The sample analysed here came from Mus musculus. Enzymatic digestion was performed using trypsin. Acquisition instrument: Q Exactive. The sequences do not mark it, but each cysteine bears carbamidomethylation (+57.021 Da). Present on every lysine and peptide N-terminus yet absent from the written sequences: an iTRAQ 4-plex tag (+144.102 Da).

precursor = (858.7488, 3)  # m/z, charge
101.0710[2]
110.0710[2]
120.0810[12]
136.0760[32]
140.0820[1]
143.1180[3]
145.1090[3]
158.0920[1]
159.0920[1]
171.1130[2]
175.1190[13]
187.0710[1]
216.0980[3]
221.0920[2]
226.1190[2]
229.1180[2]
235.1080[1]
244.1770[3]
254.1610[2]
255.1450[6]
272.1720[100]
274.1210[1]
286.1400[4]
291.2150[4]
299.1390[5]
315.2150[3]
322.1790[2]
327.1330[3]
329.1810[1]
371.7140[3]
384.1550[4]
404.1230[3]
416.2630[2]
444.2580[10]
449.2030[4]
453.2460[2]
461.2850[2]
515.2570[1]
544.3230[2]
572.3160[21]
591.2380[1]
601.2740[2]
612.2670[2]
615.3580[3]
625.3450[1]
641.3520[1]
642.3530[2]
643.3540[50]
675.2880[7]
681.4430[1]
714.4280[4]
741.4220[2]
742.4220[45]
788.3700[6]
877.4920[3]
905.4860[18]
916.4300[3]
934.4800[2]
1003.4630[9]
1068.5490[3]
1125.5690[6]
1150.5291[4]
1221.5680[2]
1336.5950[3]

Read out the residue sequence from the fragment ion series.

Precursor: m/z 858.7488; charge: 3+; neutral mass: 2573.225 Da.

From the C-terminus, the y series, with water plus one proton (19.018) as its origin:
y1 175.1190: +156.1012 = R
y2 272.1720: +97.0530 = P
y4 515.2570: +243.0850 = maybe D + Q, or E + N, or G + W; order not shown
y5 675.2880: +160.0310 = C(+57.02)
y6 788.3700: +113.0820 = L/I
y7 916.4300: +128.0600 = Q
y8 1003.4630: +87.0330 = S
y9 1150.5291: +147.0661 = F
y10 1221.5680: +71.0389 = A
y11 1336.5950: +115.0270 = D
Subtract the last y ion from the whole peptide (MH+): 1237.64 = an unread stretch

The b series is read from the N-terminus and starts from a proton (1.007):
b1 244.1770: +243.1697 = V with the terminal +144.10
b2 315.2150: +71.0380 = A
b3 444.2580: +129.0430 = E
b4 572.3160: +128.0580 = Q
b5 643.3540: +71.0380 = A
b6 742.4220: +99.0680 = V
b7 905.4860: +163.0640 = Y
b8 1068.5490: +163.0630 = Y
b9 1125.5690: +57.0200 = G

b 1125.5690 plus y 1336.5950 differs from the neutral mass plus two protons by 113.08 = L/I

Combined: VAEQAVYYGLDAFSQLC[243.0850 Da]PR. These steps give only the mass of each gap. L stands for leucine or isoleucine, which have the same mass.

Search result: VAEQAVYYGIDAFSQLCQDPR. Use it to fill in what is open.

QD weighs 243.086, for the gap of 243.0850.
Total: 2573.234 Da calculated, 2573.225 Da from the precursor.

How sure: confident
Peak annotations:
imm. Q: 101.07
imm. F: 120.08
imm. Y: 136.08
int(AV-CO): 143.12
whole tag: 145.11
y1-NH3: 158.09
int(AV): 171.11
y1: 175.12
int(DA): 187.07
int(SQ): 216.10
int(YG): 221.09
int(ID): 229.12
int(FS): 235.11
b1: 244.18
y2-H2O: 254.16
y2-NH3: 255.15
y2: 272.17
int(LC): 274.12
int(GID): 286.14
int(YY-CO): 299.14
b2: 315.22
int(YY): 327.13
int(SQL): 329.18
int(YYG): 384.16
int(CQD): 404.12
a3: 416.26
b3: 444.26
int(YGID): 449.20
y4: 515.26
a4: 544.32
b4: 572.32
a5: 615.36
b5-H2O: 625.35
b5: 643.35
y5: 675.29
a6: 714.43
b6: 742.42
y6: 788.37
a7: 877.49
b7: 905.49
y7: 916.43
y8: 1003.46
b8: 1068.55
b9: 1125.57
y9: 1150.53
y10: 1221.57
y11: 1336.60